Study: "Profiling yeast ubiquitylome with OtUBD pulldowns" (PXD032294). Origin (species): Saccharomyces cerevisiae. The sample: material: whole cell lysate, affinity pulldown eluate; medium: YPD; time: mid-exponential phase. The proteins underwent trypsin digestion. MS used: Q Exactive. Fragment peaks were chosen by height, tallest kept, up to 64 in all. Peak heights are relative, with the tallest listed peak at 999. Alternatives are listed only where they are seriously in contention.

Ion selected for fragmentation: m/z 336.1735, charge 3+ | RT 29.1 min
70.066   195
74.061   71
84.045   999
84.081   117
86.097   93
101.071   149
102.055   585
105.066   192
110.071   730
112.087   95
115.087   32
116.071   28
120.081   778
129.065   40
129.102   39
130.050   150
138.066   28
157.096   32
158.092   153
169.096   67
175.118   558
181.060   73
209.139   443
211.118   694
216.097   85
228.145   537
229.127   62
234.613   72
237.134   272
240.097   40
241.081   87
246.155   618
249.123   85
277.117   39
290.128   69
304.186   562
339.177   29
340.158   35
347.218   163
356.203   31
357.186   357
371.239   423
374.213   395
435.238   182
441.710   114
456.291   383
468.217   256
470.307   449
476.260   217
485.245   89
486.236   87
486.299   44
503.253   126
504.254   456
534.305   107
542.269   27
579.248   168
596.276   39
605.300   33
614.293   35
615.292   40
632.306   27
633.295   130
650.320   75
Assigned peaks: y1 +R at 175.118 | y2 +A at 246.155 | y3 +Q at 374.213 | y4 +E at 503.253 | b2 +AR at 228.145 | b4 +FE at 504.254 | b5 +E at 633.295 | y1-NH3 at 158.092 | y2-NH3 at 229.127 | y3-H2O at 356.203 | y3-NH3 at 357.186 | y4-H2O at 485.245 | b2-NH3 at 211.118 | b5-H2O at 615.292 | a3 at 347.218 | a4 at 476.260 | a5 at 605.300 | immonium E-H2O at 84.045 | immonium Q at 101.071 | immonium E at 102.055 | immonium R-NH3 at 112.087 | immonium F at 120.081
Matches:
#1 ARFEEQAR | 99%
PTMs: none
Calculated mass: 1005.4992 Da
Backbone bonds with an ion: 5 of 7
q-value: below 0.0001
Protein: Lysine--tRNA ligase, cytoplasmic (KRS1, P15180)
Residues: 513-520
Order not fixed by the main ion series: A1-R2, F3-E4